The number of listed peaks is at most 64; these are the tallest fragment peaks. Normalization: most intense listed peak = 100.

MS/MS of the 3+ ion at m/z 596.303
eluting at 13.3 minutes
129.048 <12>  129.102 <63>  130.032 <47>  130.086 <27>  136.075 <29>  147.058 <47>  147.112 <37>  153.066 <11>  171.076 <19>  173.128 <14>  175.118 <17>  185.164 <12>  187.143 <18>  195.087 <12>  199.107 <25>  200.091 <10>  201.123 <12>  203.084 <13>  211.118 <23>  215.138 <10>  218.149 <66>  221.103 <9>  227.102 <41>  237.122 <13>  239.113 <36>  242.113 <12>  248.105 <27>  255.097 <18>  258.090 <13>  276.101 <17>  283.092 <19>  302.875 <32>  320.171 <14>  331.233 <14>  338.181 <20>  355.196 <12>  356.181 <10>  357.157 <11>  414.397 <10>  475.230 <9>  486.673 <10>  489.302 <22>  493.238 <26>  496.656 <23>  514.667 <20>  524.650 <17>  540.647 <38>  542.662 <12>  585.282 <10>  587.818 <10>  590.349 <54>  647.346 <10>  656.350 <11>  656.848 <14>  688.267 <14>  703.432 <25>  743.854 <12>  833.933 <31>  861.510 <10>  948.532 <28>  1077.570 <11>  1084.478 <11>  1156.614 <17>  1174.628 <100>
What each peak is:
y1: 147.112
y2: 218.149
y3: 331.233
y5: 489.302
y6: 590.349
y7: 703.432
y9: 861.510
y10: 948.532
y11: 1077.570
y12: 1174.628
y12++: 587.818
y13++: 656.350
b2: 276.101
b10: 1084.478
y1-H2O: 129.102
y1-NH3: 130.086
y2-NH3: 201.123
y12-H2O: 1156.614
y13-H2O++: 647.346
b2-H2O: 258.090
b3-H2O: 357.157
a1: 147.058
a2: 248.105
TL-CO internal: 187.143
PE-CO internal: 199.107
TH-CO internal: 211.118
TL internal: 215.138
TH-H2O internal: 221.103
PE internal: 227.102
TH internal: 239.113
VTH-H2O internal: 320.171
VTH internal: 338.181
y13++ isotope: 656.848
Candidate sequences:
  C[+71.0371]TVTHPESGTLTGTIAK - likely
Observed mass: 1785.887 Da

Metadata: Species: Mus musculus. Experimental condition: genotype: wild type; treatment: IgG control pull-down. Digest: trypsin. The spectra come from Q Exactive, and fragmentation was by HCD.